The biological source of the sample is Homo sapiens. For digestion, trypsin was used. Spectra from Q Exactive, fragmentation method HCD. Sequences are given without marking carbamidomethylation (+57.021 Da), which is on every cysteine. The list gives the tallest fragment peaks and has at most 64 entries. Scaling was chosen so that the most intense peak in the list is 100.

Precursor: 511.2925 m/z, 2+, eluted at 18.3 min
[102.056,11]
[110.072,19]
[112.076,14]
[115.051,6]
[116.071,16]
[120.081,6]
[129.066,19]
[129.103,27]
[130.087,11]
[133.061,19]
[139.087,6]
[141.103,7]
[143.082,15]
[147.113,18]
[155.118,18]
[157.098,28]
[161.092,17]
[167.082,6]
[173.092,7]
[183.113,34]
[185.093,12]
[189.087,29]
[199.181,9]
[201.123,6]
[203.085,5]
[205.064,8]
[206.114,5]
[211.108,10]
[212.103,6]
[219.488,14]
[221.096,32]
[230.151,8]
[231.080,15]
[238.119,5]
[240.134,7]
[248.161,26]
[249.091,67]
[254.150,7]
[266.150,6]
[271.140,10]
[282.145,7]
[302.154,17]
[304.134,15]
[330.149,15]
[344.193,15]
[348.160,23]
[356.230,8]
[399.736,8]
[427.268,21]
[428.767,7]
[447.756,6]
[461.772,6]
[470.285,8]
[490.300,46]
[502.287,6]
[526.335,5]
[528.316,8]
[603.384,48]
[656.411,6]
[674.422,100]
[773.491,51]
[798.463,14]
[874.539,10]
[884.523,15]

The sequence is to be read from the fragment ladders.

The precursor is at m/z 511.2925, its charge is 2+, and its neutral mass is 1020.570 Da.

Series: y; read from: C-terminus; start: water plus a proton (19.018):
y1 147.113: +128.095 = K
y2 248.161: +101.048 = T
y(n) 490.300: +242.139 = a gap that may be E + L/I, or K + N (this step gives no order)
y(n) 603.384: +113.084 = L/I
y(n) 674.422: +71.038 = A
y(n) 773.491: +99.069 = V
y(n) 874.539: +101.048 = T
How far from the last y ion to MH+? 147.04 = M(+15.99)

From the N-terminus, the b series, with one proton (1.007) as its origin:
b2 249.091: +248.084 = a gap that may be M(+15.99) + T (this step gives no order)
b3 348.160: +99.069 = V

Sequence with mass gaps: M(ox)TVAL<gap 242.139>TK. L is written for L/I.

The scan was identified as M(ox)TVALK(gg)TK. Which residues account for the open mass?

K(gg) accounts for the 242.139 gap (calc. 242.138).
Whole peptide: calculated 1020.564 Da, measured 1020.570.

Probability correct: 0.99
Peak labels: 129.103 is y1-H2O | 130.087 is y1-NH3 | 147.113 is y1 | 183.113 is TV-H2O internal | 185.093 is b2-CH4SO | 201.123 is TV internal | 221.096 is a2 | 230.151 is y2-H2O | 231.080 is b2-H2O | 248.161 is y2 | 249.091 is b2 | 330.149 is b3-H2O | 344.193 is K(gg)T internal | 348.160 is b3 | 356.230 is LK(gg) internal | 427.268 is ALK(gg) internal | 428.767 is y7-H2O++ | 490.300 is y3 | 502.287 is precursor-H2O++ | 526.335 is VALK(gg) internal | 528.316 is ALK(gg)T internal | 603.384 is y4 | 656.411 is y5-H2O | 674.422 is y5 | 773.491 is y6 | 874.539 is y7